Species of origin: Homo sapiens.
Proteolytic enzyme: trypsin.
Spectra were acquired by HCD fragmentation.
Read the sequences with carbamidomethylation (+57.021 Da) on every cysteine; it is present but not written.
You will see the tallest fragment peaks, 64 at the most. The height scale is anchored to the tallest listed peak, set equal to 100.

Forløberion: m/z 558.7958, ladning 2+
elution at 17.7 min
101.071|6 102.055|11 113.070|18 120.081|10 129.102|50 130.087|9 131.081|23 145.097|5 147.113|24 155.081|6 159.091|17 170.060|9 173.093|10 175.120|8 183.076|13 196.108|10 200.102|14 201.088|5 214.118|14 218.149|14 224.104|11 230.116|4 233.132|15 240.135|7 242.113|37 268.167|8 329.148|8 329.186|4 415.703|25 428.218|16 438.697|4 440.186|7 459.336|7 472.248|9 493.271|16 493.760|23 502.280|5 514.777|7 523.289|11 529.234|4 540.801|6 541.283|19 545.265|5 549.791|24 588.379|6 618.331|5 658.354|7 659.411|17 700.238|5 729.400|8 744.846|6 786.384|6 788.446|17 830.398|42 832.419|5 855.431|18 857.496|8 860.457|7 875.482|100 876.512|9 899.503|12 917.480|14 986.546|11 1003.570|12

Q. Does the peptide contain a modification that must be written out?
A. Yes, this peptide carries acetylation on the N-terminus.

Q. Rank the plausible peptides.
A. (ac)-AQSEAEKLAK, 99%

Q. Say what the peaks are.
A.
m/z 101.07: imm. Q
m/z 102.06: imm. E
m/z 129.10: y1-H2O
m/z 130.09: y1-NH3
m/z 147.11: y1
m/z 214.12: a2
m/z 218.15: y2
m/z 224.10: b2-H2O
m/z 242.11: b2
m/z 329.15: b3
m/z 329.19: internal-AEK
m/z 440.19: b4-H2O
m/z 459.34: y4
m/z 493.27: y9-H2O++
m/z 493.76: y9-NH3++
m/z 502.28: y9++
m/z 529.23: b5
m/z 549.79: precursor-H2O++
m/z 588.38: y5
m/z 659.41: y6
m/z 788.45: y7
m/z 875.48: y8

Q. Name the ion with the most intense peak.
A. The ion y8 gives the peak at m/z 875.482; it corresponds to the last 8 residues (SEAEKLAK), charge 1+.

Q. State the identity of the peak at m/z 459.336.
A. The signal at m/z 459.336 corresponds to y4, namely the last 4 residues (KLAK), charge 1+.

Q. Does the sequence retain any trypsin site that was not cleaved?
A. 1 left uncut: after K7.